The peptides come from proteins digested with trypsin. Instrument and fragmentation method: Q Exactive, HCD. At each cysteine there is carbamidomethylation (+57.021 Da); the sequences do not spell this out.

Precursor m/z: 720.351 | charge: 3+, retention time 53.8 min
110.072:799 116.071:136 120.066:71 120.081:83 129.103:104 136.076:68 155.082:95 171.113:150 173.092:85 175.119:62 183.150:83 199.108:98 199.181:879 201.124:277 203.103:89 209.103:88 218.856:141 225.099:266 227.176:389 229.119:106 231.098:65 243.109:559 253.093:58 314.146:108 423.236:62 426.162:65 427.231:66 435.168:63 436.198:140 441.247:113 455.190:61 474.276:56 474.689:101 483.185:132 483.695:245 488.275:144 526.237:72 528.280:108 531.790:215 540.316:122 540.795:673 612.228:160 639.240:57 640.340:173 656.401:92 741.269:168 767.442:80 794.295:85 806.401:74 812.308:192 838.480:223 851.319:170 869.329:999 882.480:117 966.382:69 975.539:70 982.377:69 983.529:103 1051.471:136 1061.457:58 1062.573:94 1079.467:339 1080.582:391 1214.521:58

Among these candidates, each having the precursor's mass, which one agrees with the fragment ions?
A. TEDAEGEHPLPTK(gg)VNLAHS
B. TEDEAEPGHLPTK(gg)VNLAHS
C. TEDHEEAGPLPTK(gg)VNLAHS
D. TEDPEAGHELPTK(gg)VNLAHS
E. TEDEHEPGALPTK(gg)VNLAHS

Candidate C, TEDHEEAGPLPTK(gg)VNLAHS. Matched b and y ions: 14 for A, 12 for B, 18 for C, 12 for D and 14 for E.

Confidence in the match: 0.99
Labelled peaks:
| m/z | ion |
|---|---|
| 869.329 | b8 |
| 110.072 | imm. H |
| 540.795 | y9++ |
| 243.109 | y2 |
| 1080.582 | y9 |
| 1079.467 | b10 |
| 225.099 | y2-H2O |
| 483.695 | b9++ |
| 531.790 | y9-H2O++ |
| 812.308 | b7 |
| 640.340 | y6 |
| 851.319 | b8-H2O |
| 741.269 | b6 |
| 612.228 | b5 |
| 171.113 | internal PT-CO |
| 1051.471 | a10 |
| 483.185 | b4 |
| 540.316 | internal PTK(gg)V |
| 882.480 | y7 |
| 441.247 | internal PTK(gg) |
| 314.146 | y3 |
| 983.529 | y8 |
| 474.689 | b9-H2O++ |
| 199.108 | internal PT |
| 155.082 | internal GP |
| 1062.573 | y9-H2O |
| 203.103 | a2 |
| 209.103 | internal AH |
| 794.295 | b7-H2O |
| 767.442 | internal PTK(gg)VNL |
| 966.382 | b9 |
| 427.231 | y4 |
| 426.162 | b8-H2O++ |
| 231.098 | b2 |
| 435.168 | b8++ |
| 423.236 | internal PTK(gg)-H2O |
| 455.190 | a4 |
| 253.093 | internal DH |
| 1061.457 | b10-H2O |